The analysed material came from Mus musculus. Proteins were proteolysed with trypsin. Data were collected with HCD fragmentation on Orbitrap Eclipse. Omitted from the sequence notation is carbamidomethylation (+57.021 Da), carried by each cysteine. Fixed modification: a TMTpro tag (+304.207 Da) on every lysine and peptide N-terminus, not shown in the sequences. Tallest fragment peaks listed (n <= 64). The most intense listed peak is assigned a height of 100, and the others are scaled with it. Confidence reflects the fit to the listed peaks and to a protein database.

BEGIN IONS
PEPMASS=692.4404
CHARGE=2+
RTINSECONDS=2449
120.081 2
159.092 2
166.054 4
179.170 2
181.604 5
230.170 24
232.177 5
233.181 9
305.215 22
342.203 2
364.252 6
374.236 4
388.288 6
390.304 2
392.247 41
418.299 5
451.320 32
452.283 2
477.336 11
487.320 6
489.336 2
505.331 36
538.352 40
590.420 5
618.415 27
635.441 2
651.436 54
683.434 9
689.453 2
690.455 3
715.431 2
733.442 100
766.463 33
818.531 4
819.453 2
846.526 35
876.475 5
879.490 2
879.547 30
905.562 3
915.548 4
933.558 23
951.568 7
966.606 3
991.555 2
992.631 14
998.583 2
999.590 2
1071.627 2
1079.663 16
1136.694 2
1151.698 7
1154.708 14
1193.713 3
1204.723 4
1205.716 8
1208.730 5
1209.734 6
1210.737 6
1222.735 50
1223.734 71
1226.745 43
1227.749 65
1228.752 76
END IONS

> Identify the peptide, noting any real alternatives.
1. SILDLSK 0.99

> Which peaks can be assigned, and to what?
305.215 -> tag ion; 342.203 -> internal-ILD; 364.252 -> a1; 392.247 -> b1; 451.320 -> y1; 477.336 -> a2; 487.320 -> b2-H2O; 505.331 -> b2; 538.352 -> y2; 590.420 -> a3; 618.415 -> b3; 651.436 -> y3; 683.434 -> parent-H2O++; 715.431 -> b4-H2O; 733.442 -> b4; 766.463 -> y4; 818.531 -> a5; 846.526 -> b5; 879.547 -> y5; 905.562 -> a6; 915.548 -> b6-H2O; 933.558 -> b6; 992.631 -> y6

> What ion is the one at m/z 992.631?
m/z 992.631 is due to y6, that is, the last 6 residues (ILDLSK), charge 1+.

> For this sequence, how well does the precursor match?
Theory gives m/z 692.4388; the error is then +2.3 ppm.

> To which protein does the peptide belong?
U6 snRNA-associated Sm-like protein LSm7 (Lsm7, Q9CQQ8), residues 11 to 17.

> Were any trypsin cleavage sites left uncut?
No site was missed.